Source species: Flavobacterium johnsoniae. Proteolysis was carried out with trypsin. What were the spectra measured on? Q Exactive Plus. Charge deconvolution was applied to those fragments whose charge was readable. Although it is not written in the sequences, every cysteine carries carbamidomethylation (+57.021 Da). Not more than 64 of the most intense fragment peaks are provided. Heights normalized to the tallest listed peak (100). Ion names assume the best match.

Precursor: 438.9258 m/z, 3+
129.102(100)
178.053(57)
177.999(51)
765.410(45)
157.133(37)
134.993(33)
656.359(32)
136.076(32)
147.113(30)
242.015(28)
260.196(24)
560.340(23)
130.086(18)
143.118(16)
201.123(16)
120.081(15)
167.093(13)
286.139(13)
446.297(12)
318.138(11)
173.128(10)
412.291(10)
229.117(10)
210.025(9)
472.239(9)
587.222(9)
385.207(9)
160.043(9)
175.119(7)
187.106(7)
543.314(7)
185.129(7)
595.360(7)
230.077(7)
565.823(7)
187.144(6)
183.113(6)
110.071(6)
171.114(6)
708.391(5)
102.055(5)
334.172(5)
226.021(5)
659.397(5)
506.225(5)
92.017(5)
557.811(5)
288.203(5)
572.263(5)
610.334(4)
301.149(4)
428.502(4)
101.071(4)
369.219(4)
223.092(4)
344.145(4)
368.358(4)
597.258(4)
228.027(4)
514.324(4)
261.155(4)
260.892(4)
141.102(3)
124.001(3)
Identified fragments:
y1 +K 147.113
y2 +L 260.196
y4 +SV 446.297
y5 +N 560.340
y10^2+ 565.823
b2 +AL 185.129
b4 +KV 412.291
b6 +ED 656.359
y1-H2O 129.102
y1-NH3 130.086
y5-NH3 543.314
a2 157.133
VNS internal 301.149
VED internal 344.145
KVED internal 472.239
imm(E) 102.055
Best hit: ALKVEDVNSVLK
Conf.: 99%
Could also be: none close
Elemental formula: C58H103N15O19 | Monoisotopic mass: 1313.7555 Da | Mass error: +0.1 ppm | Matched intensity: 38% | Bonds covered: 7 of 11